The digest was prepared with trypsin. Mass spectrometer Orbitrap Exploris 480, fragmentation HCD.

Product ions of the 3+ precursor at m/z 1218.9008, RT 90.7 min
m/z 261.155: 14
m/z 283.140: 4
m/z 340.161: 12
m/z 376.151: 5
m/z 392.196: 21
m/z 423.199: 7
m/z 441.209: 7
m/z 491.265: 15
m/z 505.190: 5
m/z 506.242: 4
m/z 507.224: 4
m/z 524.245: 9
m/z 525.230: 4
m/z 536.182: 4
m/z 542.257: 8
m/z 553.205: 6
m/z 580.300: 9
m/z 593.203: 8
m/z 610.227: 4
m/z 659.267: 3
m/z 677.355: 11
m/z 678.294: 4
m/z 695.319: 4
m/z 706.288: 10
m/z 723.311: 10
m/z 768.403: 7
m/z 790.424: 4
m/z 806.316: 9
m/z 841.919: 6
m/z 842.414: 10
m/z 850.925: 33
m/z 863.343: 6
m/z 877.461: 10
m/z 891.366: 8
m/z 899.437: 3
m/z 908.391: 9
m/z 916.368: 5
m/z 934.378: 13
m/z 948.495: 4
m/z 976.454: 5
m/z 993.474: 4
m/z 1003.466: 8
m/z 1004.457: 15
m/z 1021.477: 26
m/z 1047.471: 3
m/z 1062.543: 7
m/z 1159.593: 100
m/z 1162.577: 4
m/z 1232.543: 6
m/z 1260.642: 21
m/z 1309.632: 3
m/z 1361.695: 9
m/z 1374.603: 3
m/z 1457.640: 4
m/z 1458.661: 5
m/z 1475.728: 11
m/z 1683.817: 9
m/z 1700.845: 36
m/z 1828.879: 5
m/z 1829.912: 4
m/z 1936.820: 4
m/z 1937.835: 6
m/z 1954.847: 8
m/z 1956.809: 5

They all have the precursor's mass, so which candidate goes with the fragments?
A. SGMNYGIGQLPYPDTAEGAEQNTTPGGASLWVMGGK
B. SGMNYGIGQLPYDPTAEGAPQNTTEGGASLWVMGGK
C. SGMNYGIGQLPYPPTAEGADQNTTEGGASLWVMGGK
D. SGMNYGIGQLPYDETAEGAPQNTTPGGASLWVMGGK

Answer D: SGMNYGIGQLPYDETAEGAPQNTTPGGASLWVMGGK. Matching the b and y ions to the spectrum gives 18 for A, 13 for B, 15 for C and 20 for D.

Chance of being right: 0.99
Interpreted peaks: 1159.593 [y12] | 1700.845 [y17] | 850.925 [y17²⁺] | 1021.477 [b10] | 392.196 [y4] | 1260.642 [y13] | 491.265 [y5] | 1004.457 [b10-NH3] | 261.155 [y3] | 340.161 [int PQN] | 1475.728 [y15] | 877.461 [y8] | 723.311 [b7] | 706.288 [b7-NH3] | 842.414 [y17-NH3²⁺] | 908.391 [b9] | 580.300 [y12²⁺] | 1361.695 [y14] | 1683.817 [y17-NH3] | 542.257 [int PQNTT] | 1954.847 [b19] | 593.203 [b6-NH3] | 1003.466 [b10-H2O] | 891.366 [b9-NH3] | 441.209 [int PQNT] | 1062.543 [y11] | 553.205 [b5] | 1937.835 [b19-NH3] | 841.919 [y17-H2O²⁺] | 505.190 [int PYDE] | 376.151 [int PYD] | 695.319 [a7] | 283.140 [int PGGA] | 1936.820 [b19-H2O] | 610.227 [b6] | 948.495 [y9] | 536.182 [b5-NH3] | 790.424 [y7]